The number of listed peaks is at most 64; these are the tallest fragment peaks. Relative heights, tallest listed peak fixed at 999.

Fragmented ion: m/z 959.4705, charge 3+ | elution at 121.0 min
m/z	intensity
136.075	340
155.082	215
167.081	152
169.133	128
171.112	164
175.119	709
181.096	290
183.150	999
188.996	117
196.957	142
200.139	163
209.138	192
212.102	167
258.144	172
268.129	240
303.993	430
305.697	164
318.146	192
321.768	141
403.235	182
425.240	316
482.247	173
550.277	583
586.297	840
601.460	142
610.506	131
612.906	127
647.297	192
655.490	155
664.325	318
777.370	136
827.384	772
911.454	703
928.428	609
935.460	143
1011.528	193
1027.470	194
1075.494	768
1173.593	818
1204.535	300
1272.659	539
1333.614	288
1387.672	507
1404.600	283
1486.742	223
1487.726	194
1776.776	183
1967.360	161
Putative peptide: EKYGIGEPTVPSTIAEEFTYNPFMR (high)
Precursor error: +5.5 ppm | Backbone bonds with an ion: 11 of 24 | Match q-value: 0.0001 | Protein's organism: Felis catus | Measured neutral mass: 2875.390 Da
Peak assignments:
- y1 +R, 175.12
- y4 +PFM, 550.28
- y5 +N, 664.33
- y6 +Y, 827.38
- y7 +T, 928.43
- y8 +F, 1075.49
- y9 +E, 1204.54
- y11 +AE, 1404.60
- b2 +EK, 258.14
- b7, 777.37
- b11(2+), 586.30
- y5-NH3, 647.30
- int(GI), 171.11
- int(NP), 212.10
- imm. Y, 136.08
Likely also present: YGPIVDVYVPLDFYTR (2+), giving y7 911.45, y9 1173.59, y10 1272.66, y11 1387.67, y12 1486.74

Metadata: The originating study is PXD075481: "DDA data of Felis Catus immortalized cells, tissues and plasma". Material from Felis catus was analysed. Recorded for this sample: material: brain tissue; health: healthy. Enzymatic digestion was performed using trypsin. Instrument used: Q Exactive HF. Fragmentation used: HCD.